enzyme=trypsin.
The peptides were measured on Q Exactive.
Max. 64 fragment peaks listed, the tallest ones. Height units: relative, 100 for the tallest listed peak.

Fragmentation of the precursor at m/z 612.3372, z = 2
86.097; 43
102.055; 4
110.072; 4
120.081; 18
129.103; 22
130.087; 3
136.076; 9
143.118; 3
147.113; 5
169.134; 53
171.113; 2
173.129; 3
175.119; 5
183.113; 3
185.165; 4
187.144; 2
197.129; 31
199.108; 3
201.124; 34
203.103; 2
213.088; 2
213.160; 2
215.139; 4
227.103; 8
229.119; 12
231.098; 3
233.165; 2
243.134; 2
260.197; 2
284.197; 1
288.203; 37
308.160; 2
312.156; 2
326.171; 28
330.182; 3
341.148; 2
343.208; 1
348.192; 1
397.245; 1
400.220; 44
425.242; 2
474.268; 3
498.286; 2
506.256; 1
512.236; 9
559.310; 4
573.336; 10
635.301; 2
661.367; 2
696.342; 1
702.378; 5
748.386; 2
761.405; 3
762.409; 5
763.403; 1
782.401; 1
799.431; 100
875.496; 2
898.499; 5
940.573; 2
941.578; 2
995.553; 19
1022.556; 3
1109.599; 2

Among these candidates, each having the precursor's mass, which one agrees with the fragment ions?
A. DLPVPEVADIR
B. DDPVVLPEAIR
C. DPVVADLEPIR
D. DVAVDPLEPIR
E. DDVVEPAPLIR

A

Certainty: 99%
Annotation: 799.431 [y_7] | 169.134 [int. PV-28] | 400.220 [y_7(2+)] | 86.097 [immonium L/I] | 288.203 [y_2] | 201.124 [a_2] | 197.129 [int. PV] | 326.171 [b_3] | 995.553 [y_9] | 229.119 [b_2] | 573.336 [y_5] | 512.236 [int. PEVAD] | 227.103 [int. PE] | 175.119 [y_1] | 898.499 [y_8] | 702.378 [y_6] | 102.055 [immonium E] | 199.108 [int. PE-28] | 474.268 [y_4] | 143.118 [int. VA-28] | 171.113 [int. VA] | 308.160 [b_3-18] | 425.242 [b_4] | 397.245 [a_4] | 782.401 [y_7-17]